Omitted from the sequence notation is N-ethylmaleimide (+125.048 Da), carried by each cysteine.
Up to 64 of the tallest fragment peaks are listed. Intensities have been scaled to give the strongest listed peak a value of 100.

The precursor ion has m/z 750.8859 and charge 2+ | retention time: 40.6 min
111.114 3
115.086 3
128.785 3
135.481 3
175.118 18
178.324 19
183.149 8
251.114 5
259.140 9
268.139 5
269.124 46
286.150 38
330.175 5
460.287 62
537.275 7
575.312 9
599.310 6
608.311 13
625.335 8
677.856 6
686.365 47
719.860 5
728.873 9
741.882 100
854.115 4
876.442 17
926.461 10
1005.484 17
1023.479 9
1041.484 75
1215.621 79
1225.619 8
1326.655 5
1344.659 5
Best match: ERPIETAEDIATR
Confidence in the match: almost certain
PTMs: none; Calculated mass: 1499.7580 Da; Matched intensity: 89%; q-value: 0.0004
Peak identities: 175.12 y1; 259.14 y2-NH3; 268.14 b2-H2O; 269.12 b2-NH3; 286.15 b2; 330.18 y3-NH3; 460.29 y4; 575.31 y5; 599.31 y11-H2O^2; 608.31 y11^2; 625.34 b5; 677.86 y12-NH3^2; 686.37 y12^2; 741.88 prec-H2O^2; 876.44 y8; 926.46 b8; 1005.48 y9; 1023.48 b9-H2O; 1041.48 b9; 1215.62 y11; 1225.62 b11; 1326.66 b12

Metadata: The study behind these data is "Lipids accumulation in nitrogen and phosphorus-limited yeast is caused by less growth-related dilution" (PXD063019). Species in the dataset: Yarrowia lipolytica and Rhodotorula toruloides. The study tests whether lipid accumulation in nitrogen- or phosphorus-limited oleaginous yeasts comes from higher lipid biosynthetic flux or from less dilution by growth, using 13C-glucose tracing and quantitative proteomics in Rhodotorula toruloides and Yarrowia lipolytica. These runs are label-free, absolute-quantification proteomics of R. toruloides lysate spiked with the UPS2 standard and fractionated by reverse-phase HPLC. Proteolysis was carried out with trypsin. The method of fragmentation was HCD.